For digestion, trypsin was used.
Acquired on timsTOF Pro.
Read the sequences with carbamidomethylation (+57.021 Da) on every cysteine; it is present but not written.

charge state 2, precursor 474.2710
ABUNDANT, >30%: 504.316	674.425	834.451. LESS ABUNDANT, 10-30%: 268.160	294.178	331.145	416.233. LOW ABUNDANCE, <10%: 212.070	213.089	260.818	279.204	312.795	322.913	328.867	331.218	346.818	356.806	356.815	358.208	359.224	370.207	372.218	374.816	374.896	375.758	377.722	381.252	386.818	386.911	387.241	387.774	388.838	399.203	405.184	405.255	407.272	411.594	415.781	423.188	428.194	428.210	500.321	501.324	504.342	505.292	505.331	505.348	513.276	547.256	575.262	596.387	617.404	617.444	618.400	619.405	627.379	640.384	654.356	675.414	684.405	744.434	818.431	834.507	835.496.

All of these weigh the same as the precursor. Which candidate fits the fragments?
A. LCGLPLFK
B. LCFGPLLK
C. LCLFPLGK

Answer: A (LCGLPLFK). b and y ion matches: 8 for A, 3 for B and 2 for C.

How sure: 0.99
Annotation: {"294.178": "y2", "331.145": "b3", "381.252": "internal GLPL", "407.272": "y3", "428.194": "internal CGLP", "504.316": "y4", "617.404": "y5", "654.356": "b6", "674.425": "y6", "834.451": "y7"}